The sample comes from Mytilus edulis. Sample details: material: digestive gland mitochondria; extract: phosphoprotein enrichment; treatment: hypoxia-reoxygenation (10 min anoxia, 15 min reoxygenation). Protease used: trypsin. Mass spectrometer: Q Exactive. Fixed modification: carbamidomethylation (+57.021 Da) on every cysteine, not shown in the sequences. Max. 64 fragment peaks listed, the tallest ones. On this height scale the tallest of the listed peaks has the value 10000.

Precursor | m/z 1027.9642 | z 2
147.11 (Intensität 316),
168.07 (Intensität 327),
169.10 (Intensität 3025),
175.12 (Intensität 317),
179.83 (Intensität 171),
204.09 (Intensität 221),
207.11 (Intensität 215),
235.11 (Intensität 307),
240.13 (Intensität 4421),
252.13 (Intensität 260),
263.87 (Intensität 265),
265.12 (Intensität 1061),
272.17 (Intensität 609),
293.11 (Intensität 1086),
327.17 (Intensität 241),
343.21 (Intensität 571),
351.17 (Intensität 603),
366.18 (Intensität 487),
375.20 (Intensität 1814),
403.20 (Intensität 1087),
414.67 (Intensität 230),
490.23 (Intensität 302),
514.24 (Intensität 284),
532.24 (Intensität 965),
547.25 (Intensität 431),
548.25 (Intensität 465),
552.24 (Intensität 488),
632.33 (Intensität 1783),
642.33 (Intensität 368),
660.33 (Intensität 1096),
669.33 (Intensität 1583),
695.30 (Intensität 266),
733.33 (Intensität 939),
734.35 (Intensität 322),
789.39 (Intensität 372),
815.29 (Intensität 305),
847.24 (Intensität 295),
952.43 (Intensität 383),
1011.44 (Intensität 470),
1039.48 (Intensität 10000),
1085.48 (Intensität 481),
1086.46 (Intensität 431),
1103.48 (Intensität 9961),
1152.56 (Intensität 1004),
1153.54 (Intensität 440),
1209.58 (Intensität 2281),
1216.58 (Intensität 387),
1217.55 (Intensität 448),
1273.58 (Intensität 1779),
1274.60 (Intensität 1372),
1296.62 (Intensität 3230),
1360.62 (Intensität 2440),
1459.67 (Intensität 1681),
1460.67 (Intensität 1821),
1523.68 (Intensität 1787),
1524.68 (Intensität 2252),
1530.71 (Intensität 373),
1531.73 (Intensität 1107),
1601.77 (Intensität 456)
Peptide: YEPAAYSGLPSADNM[Oxidation]EAPR [0.99]
Error: +4.2 ppm; Cleavages seen: 10 of 18; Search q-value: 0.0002; From protein: LMAN2 (MEDL_34638, A0A8S3SWR3); Protein's organism: Mytilus edulis; Precursor neutral mass: 2053.914 Da; Stretches of unproven order: Y1-E2, P3-A5, P10-D13, N14-E16
Peak annotations: 175.12 is y1; 240.13 is PAA internal; 265.12 is a2; 272.17 is y2; 293.11 is b2; 343.21 is y3; 403.20 is PAAY internal; 490.23 is PAAYS internal; 514.24 is b5-H2O; 532.24 is b5; 547.25 is PAAYSG internal; 552.24 is y10++; 669.33 is y6-CH4SO; 695.30 is b6; 733.33 is y6; 952.43 is b9; 1039.48 is y10-CH4SO; 1085.48 is y10-H2O; 1086.46 is y10-NH3; 1103.48 is y10; 1152.56 is y11-CH4SO; 1209.58 is y12-CH4SO; 1216.58 is y11; 1273.58 is y12; 1296.62 is y13-CH4SO; 1360.62 is y13; 1459.67 is y14-CH4SO; 1460.67 is y14-CH4SO M+1; 1523.68 is y14; 1524.68 is y14 M+1; 1530.71 is y15-CH4SO